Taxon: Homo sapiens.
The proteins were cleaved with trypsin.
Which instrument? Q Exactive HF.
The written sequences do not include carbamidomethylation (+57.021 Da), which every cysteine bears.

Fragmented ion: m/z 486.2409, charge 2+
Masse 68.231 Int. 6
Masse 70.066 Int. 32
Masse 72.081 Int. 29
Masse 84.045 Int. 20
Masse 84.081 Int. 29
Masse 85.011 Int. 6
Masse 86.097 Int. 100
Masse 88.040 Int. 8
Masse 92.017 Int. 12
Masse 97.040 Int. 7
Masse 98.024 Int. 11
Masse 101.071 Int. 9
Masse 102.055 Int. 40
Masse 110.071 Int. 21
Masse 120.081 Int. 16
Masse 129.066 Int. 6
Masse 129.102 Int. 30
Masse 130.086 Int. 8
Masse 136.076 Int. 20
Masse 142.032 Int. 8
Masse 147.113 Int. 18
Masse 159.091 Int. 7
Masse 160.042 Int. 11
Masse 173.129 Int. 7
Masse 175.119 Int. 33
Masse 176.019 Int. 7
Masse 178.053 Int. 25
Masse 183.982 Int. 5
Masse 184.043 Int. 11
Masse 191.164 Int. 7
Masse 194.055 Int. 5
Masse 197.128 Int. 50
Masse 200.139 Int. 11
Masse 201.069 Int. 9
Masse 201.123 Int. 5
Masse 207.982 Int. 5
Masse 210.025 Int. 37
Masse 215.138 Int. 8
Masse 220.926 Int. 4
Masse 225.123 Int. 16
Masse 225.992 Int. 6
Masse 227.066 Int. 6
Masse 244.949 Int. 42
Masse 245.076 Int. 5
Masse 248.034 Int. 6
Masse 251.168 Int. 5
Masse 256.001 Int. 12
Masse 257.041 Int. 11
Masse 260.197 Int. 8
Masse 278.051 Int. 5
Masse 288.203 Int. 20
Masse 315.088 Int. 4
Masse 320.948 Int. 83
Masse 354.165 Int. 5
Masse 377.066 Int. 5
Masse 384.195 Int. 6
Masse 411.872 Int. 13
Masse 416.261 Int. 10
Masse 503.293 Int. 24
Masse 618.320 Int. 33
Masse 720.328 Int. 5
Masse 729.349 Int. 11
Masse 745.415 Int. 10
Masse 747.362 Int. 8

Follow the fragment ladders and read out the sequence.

The precursor's neutral mass is 970.467 Da, given m/z 486.2409 and charge 2+.

From the C-terminus, the y series, with water plus one proton (19.018) as its origin:
y1 175.119: +156.101 = R
y2 288.203: +113.084 = L/I
y3 416.261: +128.058 = Q
y4 503.293: +87.032 = S
y5 618.320: +115.027 = D
y6 747.362: +129.042 = E
Whole peptide (MH+) minus the last y ion: 224.11 = an unresolved gap

For the b series, read from the N-terminus and start from a proton (1.007):
b(n) 225.123: +224.116 = an unresolved gap
b(n) 354.165: +129.042 = E

Putting the steps together: [224.116]EDSQLR. This is not a full sequence. L = Leu or Ile.

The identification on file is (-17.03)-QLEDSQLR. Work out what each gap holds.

- (-17.03)-QL: calculated 224.116, observed 224.116
Total: 970.472 Da calculated, 970.467 Da from the precursor.

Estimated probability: 0.90
Matched peaks:
a1	84.045
imm. L/I	86.097
imm. D	88.040
imm. Q	101.071
imm. E	102.055
y1	175.119
a2	197.128
b2	225.123
y2	288.203
b3	354.165
y3	416.261
y4	503.293
y5	618.320
y6-H2O	729.349
y6	747.362